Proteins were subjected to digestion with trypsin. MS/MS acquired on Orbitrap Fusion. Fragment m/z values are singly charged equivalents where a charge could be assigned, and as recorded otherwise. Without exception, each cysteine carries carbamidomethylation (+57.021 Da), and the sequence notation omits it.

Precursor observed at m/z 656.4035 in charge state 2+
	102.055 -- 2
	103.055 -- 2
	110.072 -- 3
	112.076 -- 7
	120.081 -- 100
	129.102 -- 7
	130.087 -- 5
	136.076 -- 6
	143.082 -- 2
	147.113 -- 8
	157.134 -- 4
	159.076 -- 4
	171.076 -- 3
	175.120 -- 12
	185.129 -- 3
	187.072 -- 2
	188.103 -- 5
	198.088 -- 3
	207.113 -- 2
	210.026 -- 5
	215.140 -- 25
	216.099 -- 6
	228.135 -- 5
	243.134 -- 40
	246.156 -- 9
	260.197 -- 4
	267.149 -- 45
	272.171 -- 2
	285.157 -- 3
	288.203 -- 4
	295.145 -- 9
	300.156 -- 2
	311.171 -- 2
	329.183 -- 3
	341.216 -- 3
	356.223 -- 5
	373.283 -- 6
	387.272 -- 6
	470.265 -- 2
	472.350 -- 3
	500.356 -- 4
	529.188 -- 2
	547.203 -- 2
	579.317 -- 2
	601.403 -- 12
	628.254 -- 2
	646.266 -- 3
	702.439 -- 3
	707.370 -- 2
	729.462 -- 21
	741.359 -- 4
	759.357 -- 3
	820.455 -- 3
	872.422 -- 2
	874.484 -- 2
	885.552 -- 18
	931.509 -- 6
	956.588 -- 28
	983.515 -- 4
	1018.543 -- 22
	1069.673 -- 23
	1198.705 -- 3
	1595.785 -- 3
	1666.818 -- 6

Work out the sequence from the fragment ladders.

Precursor m/z 656.4035 at 2+ works out to 1310.792 Da neutral mass.

Reading the y ions from the C-terminus, with water plus a proton (19.018) as the start:
y1 175.120: +156.102 = R
y2 288.203: +113.083 = L/I
y3 387.272: +99.069 = V
y4 500.356: +113.084 = L/I
y5 601.403: +101.047 = T
y6 729.462: +128.059 = Q
y? 885.552: +156.090 = a gap, perhaps R, or G + V
y? 956.588: +71.036 = A
y? 1069.673: +113.085 = L/I
y? 1198.705: +129.032 = E
What remains between the final y ion and the whole peptide (MH+)? 113.09 = L/I

What the steps support is LELA(156.090 Da)QTLVLR; they leave the rest open. Any L could be I.

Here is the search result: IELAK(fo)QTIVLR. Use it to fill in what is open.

- K(fo): calculated 156.090, observed 156.090
Its calculated mass is 1310.792 Da, and the precursor gives 1310.792.

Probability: 0.90
Ion assignments: 102.055 immonium E, 175.120 y1, 215.140 a2, 243.134 b2, 288.203 y2, 341.216 int LAK(fo), 387.272 y3, 500.356 y4, 601.403 y5, 729.462 y6, 885.552 y7, 956.588 y8, 1069.673 y9, 1198.705 y10